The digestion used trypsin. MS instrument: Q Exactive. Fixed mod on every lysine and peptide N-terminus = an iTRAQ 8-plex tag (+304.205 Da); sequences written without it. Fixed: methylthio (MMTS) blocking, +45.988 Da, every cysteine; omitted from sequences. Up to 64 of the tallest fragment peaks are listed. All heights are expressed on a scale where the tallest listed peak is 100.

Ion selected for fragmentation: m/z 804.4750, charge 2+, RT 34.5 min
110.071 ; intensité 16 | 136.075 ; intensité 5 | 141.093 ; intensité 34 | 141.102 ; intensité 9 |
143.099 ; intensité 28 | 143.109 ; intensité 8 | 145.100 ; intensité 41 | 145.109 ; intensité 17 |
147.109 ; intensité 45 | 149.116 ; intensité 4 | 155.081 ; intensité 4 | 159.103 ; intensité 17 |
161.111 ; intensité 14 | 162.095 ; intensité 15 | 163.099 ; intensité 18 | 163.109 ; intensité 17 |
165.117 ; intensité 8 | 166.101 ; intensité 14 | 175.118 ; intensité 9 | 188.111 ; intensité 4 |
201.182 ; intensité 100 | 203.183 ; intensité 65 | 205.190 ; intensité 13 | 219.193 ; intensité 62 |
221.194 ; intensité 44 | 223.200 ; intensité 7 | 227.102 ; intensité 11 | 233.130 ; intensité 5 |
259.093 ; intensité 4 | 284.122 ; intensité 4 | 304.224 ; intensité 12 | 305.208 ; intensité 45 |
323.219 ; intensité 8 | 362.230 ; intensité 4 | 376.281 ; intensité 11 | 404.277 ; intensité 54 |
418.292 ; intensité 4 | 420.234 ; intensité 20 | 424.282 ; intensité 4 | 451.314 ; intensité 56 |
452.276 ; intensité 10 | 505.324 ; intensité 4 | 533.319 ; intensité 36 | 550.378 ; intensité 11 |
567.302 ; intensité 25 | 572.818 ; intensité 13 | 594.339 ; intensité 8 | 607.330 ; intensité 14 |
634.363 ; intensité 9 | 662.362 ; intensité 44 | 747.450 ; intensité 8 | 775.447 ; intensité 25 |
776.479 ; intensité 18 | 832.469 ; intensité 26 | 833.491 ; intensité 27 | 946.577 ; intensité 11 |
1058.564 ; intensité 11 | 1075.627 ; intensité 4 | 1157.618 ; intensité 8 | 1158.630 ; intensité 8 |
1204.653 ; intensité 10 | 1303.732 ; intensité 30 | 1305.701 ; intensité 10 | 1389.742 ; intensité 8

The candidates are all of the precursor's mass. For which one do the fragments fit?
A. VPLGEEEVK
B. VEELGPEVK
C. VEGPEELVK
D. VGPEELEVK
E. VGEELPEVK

Answer: B

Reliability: very strong, 99%
Ion assignments: 451.314: y1, 404.277: b1, 305.208: cleaved tag, 662.362: b3, 533.319: b2, 833.491: y5, 832.469: b5, 775.447: b4, 776.479: y4, 550.378: y2, 376.281: a1, 946.577: y6, 1058.564: b7, 1204.653: y8, 634.363: a3, 1158.630: b8 iso1, 747.450: a4, 1157.618: b8, 1075.627: y7, 284.122: internal GPE, 505.324: a2